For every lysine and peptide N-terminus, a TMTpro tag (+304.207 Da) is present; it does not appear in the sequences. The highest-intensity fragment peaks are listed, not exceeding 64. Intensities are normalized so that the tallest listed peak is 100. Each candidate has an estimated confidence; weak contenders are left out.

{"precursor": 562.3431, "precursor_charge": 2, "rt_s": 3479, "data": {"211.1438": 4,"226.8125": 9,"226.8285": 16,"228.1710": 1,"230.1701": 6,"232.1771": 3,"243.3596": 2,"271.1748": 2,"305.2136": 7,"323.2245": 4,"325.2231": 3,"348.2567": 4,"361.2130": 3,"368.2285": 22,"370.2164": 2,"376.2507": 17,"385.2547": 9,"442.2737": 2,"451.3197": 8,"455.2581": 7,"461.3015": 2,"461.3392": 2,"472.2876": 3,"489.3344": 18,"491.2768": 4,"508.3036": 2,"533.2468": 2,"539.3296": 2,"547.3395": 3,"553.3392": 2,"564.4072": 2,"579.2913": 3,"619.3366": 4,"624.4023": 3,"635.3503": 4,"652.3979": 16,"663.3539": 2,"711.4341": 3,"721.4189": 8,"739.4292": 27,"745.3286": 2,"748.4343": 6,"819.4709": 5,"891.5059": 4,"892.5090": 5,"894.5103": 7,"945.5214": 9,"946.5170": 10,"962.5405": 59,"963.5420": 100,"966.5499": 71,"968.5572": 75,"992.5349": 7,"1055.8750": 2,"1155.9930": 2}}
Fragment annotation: 739.43 is b4, 368.23 is y3-17, 489.33 is b2, 376.25 is b1, 652.40 is b3, 385.25 is y3, 721.42 is b4-18, 305.21 is intact tag, 455.26 is y4-17, 748.43 is y6, 348.26 is a1, 635.35 is y5, 624.40 is a3, 472.29 is y4, 711.43 is a4, 553.34 is prec-18^2, 461.34 is a2, 271.17 is y2-17
Rank 1: ALYSPIR [medium, 75%]; alternatively AIYSPLR [very low, 20%]

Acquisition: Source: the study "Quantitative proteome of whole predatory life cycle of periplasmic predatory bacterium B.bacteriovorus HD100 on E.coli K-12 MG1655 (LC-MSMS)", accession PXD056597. The sample analysed here came from Bdellovibrio bacteriovorus HD100. Experimental condition: strain: HD100 and K-12 MG1655; material: cell pellet; genotype: wild type; medium: Ca/HEPES buffer. Peptides were generated by digestion with trypsin. Mass spectrometer: Orbitrap Fusion Lumos.